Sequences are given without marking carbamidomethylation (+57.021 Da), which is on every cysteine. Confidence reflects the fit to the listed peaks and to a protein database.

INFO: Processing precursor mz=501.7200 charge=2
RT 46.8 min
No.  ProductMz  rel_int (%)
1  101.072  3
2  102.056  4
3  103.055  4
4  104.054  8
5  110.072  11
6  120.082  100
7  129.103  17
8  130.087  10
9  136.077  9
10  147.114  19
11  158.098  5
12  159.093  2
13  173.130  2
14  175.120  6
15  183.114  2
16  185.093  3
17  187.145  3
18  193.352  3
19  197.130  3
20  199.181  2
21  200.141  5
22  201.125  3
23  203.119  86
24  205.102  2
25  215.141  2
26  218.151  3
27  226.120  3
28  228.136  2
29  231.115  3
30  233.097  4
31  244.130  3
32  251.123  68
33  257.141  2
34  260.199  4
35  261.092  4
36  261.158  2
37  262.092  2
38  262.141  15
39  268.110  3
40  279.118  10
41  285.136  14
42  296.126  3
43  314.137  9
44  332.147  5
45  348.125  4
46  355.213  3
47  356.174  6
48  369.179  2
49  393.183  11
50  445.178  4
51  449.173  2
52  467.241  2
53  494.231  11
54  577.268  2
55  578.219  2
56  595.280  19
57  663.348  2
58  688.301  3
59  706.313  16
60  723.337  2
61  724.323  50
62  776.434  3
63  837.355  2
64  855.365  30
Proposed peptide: FMETTMN(deam)K
Reliability: firm, 99%
Elemental formula: C42H67N9O15S2; Theoretical neutral mass: 1001.4198 Da; Error: +5.6 ppm; Backbone bonds with an ion: 7 of 7; Observed mass: 1001.425 Da
Ion assignments:
m/z 147.114: y1
m/z 262.141: y2
m/z 393.183: y3
m/z 494.231: y4
m/z 595.280: y5
m/z 724.323: y6
m/z 855.365: y7
m/z 279.118: b2
m/z 129.103: y1-H2O
m/z 130.087: y1-NH3
m/z 244.130: y2-H2O
m/z 577.268: y5-H2O
m/z 706.313: y6-H2O
m/z 837.355: y7-H2O
m/z 251.123: a2
m/z 205.102: int. TM-CO
m/z 233.097: int. TM
m/z 261.092: int. ME
m/z 314.137: int. ETT-H2O
m/z 332.147: int. ETT
m/z 348.125: int. TMN(deam)
m/z 449.173: int. TTMN(deam)
m/z 102.056: Imm-E
m/z 104.054: Imm-M
m/z 120.082: Imm-F

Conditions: The sample originates from Homo sapiens. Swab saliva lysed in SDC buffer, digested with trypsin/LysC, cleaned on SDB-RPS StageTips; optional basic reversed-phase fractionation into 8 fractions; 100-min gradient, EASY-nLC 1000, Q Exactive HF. Experimental condition: material: saliva; clinical group: healthy; fraction: 2. Proteolytic enzyme: trypsin. Tandem mass spectra were obtained by HCD.